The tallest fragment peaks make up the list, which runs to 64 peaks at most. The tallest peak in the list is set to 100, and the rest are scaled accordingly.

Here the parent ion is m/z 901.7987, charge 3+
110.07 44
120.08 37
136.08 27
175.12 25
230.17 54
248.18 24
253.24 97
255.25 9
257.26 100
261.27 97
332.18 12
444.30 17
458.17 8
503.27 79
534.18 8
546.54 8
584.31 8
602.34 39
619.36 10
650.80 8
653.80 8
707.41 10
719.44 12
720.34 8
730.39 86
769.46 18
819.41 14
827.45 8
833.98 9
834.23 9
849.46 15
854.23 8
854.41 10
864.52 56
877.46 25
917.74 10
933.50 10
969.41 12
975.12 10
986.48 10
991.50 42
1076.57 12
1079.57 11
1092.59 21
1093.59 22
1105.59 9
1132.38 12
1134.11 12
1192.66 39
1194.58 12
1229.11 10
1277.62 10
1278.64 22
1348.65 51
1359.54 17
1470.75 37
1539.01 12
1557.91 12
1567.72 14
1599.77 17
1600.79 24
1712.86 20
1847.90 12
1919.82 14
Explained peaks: 175.12 -> y(1)+ +R, 864.52 -> y(6)+, 1093.59 -> y(8)+ +ND, 1192.66 -> y(9)+ +V, 1470.75 -> y(11)+ +DY, 1599.77 -> y(12)+ +E, 1712.86 -> y(13)+ +L, 503.27 -> b(3)+ +(tmt)-TGD, 602.34 -> b(4)+ +V, 730.39 -> b(5)+ +Q, 877.46 -> b(6)+ +F, 991.50 -> b(7)+ +N, 1348.65 -> b(10)+ +LED, 719.44 -> y(4)-NH3+, 1076.57 -> y(8)-NH3+, 584.31 -> b(4)-H2O+, 849.46 -> a(6)+, 120.08 -> immonium F, 136.08 -> immonium Y, 230.17 -> tag ion
First choice: (tmt)-TGDVQFNLEDYVNDGAGFK(tmt)R
Reliability: 0.99
Formula: C114[13C]8H185N29[15N]2O38
Theoretical neutral mass: 2702.3706 Da
Mass error: +1.4 ppm
Matched intensity: 46%
Precursor neutral mass: 2702.374 Da
Residues whose order the peaks leave open: T1-D3, N13-D14, G15-K19

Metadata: Sample origin: Mytilus galloprovincialis. Conditions of this sample: run type: fraction series; material: gills; mixed conditions: control, solvent control (acetone) and TDCPP 10 µg/L at 7 and 28 days; extract: high pH reversed-phase peptide fraction; fraction: fraction 5. The digesting enzyme was trypsin. The experiment used LTQ Orbitrap Elite as its mass spectrometer.